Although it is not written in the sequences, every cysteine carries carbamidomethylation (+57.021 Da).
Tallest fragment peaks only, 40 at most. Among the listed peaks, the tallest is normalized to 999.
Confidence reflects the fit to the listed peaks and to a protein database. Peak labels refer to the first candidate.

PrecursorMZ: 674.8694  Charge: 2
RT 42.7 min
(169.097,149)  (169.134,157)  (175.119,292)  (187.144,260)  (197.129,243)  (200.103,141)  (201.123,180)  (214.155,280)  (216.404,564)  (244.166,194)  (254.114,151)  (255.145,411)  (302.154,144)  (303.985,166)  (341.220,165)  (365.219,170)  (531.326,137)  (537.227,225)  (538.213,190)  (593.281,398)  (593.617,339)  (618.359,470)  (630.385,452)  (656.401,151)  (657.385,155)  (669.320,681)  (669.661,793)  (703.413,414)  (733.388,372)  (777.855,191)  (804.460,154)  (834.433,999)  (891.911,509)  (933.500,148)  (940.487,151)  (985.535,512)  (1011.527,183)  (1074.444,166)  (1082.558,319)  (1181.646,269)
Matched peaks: 244.166 (y2), 341.220 (y3), 703.413 (y7), 804.460 (y8), 302.154 (b3)
Possible identities: {"LMGATATPPPAPPK": "strong"}
Theoretical neutral mass: 1347.7221 Da
Mass error: +1.6 ppm
Bonds covered: 5 of 13
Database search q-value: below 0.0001
Taxon: Bos taurus
Neutral mass: 1347.724 Da

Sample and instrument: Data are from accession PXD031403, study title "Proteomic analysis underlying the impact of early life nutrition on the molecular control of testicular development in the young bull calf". Sample species: Bos taurus. Experimental condition: material: testes parenchyma. The digest was prepared with trypsin. Spectra were recorded on Q Exactive using HCD fragmentation.